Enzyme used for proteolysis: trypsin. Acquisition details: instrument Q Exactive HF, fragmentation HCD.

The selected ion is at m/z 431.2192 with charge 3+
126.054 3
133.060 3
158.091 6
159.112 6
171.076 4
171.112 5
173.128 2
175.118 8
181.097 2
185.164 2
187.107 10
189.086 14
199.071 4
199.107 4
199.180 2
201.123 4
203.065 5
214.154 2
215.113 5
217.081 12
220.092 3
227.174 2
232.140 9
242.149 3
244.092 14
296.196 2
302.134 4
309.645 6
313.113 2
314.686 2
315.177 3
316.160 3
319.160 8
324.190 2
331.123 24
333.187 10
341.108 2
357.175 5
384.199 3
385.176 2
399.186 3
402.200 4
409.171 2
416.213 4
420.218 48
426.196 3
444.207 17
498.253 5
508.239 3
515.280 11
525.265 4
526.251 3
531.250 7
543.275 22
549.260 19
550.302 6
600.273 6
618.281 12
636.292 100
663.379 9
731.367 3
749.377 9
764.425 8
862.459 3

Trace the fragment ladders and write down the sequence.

The precursor has m/z 431.2192 and charge 3+, which gives a neutral mass of 1290.636 Da.

Series: y; read from: C-terminus; start: water plus a proton (19.018):
y1 175.118: +156.100 = R
y2 232.140: +57.022 = G
y3 333.187: +101.047 = T
y4 420.218: +87.031 = S
y5 549.260: +129.042 = E
y6 636.292: +87.032 = S
y7 749.377: +113.085 = L/I
y8 862.459: +113.082 = L/I
Step from the last y ion to MH+: 429.18 = an unassigned stretch

b ladder, starting at 1.007 for a proton, read from the N-terminus:
b2 187.107: +186.100 = a gap that may be S + V (this step gives no order)
b3 302.134: +115.027 = D
b5 543.275: +241.141 = a gap that may be L/I + Q (this step gives no order)

Given the precursor mass, the b ion at 302.134 and the y ion at 862.459 break bonds that are 128.06 apart: Q

Putting the steps together: {186.100}DQLLSESTGR. This is not a full sequence. I and L are not distinguished.

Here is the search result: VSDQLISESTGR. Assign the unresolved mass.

- VS: calculated 186.100, observed 186.100
Total: 1290.642 Da calculated, 1290.636 Da from the precursor.

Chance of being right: 99%
Assigned peaks:
- 636.292: y6
- 420.218: y4
- 331.123: internal-SDQ
- 543.275: b5
- 549.260: y5
- 444.207: internal-SDQL
- 189.086: internal-ST
- 244.092: internal-DQ
- 618.281: y6-18
- 217.081: internal-SE
- 515.280: a5
- 187.107: b2
- 333.187: y3
- 749.377: y7
- 232.140: y2
- 175.118: y1
- 531.250: y5-18
- 309.645: y6-18^2
- 159.112: a2
- 158.091: y1-17
- 215.113: y2-17
- 357.175: internal-DQL
- 203.065: internal-SD
- 525.265: b5-18
- 171.076: internal-ST-18
- 199.071: internal-SE-18
- 302.134: b3
- 201.123: internal-IS
- 242.149: internal-QL
- 526.251: b5-17
- 731.367: y7-18
- 316.160: y3-17
- 315.177: y3-18
- 862.459: y8
- 199.180: internal-LI-28
- 227.174: internal-LI
- 313.113: internal-SDQ-18
- 214.154: internal-QL-28
- 173.128: internal-IS-28